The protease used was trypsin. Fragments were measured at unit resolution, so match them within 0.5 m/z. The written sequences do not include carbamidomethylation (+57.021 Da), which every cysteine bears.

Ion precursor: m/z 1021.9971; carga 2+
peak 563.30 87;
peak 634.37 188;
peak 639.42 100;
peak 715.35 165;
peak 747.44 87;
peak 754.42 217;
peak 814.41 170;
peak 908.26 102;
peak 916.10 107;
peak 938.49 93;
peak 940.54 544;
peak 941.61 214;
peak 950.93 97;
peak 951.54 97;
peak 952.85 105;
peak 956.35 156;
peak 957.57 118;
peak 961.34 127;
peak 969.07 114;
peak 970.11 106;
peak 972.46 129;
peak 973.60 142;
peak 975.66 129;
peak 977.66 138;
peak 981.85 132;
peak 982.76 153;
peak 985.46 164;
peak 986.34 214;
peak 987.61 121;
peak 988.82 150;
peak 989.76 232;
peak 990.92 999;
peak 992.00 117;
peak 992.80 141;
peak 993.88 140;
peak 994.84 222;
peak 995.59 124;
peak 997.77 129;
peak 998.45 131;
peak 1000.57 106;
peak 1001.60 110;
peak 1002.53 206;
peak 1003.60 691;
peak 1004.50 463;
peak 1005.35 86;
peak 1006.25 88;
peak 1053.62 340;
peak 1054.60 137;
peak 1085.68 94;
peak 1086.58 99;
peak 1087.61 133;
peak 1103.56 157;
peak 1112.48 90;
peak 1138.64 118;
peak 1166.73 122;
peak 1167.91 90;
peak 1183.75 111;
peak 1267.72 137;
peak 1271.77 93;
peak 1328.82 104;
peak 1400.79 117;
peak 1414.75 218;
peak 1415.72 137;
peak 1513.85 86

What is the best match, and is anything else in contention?
AASWNVM(+15.99)TLIWDSTYLR, 99%

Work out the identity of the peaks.
634.37 = y10^2+; 639.42 = y5; 754.42 = y6; 814.41 = y13^2+; 940.54 = y7; 941.61 = y7 isotope; 972.46 = b9-H2O; 1053.62 = y8; 1054.60 = y8 isotope; 1085.68 = b10-H2O; 1086.58 = b10-NH3; 1103.56 = b10; 1166.73 = y9; 1167.91 = y9 isotope; 1267.72 = y10; 1271.77 = b11-H2O; 1414.75 = y11; 1415.72 = y11 isotope; 1513.85 = y12

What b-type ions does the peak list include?
b10.